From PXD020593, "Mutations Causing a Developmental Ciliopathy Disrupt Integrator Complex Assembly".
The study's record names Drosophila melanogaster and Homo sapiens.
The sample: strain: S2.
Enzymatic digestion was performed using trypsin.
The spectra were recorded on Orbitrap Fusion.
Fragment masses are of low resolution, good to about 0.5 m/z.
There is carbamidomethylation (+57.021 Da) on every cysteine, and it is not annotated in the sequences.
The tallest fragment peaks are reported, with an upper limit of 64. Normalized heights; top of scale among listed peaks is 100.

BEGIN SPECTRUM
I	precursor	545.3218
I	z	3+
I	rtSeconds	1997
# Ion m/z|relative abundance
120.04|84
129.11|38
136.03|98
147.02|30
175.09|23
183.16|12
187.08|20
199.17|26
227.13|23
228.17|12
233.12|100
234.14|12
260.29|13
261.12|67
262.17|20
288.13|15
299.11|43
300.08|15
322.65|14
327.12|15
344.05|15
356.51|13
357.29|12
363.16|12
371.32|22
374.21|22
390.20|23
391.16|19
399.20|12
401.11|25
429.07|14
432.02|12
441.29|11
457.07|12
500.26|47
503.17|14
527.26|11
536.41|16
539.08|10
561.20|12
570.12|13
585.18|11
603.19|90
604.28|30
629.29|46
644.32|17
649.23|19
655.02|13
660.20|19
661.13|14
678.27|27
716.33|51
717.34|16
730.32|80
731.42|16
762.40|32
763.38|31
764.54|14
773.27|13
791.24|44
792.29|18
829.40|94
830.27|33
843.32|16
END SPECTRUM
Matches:
#1 KIDYGTILTEVLLR - confident
Elemental formula: C75H128N18O22 | Calculated mass: 1632.9451 Da | Mass error: -0.9 ppm | Intensity explained: 27% | Cleavages seen: 8 of 13 | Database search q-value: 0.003 | Organism: Drosophila melanogaster | Observed mass: 1632.944 Da | Order taken from the database: K1-T6
Assigned peaks: 175.09 y1, 288.13 y2, 401.11 y3, 500.26 y4, 629.29 y5, 730.32 y6, 678.27 b6, 791.24 b7, 660.20 b6-18, 503.17 b9(2+) or b4-17, 136.03 Imm-Y, 731.42 y6 iso1, 792.29 b7 iso1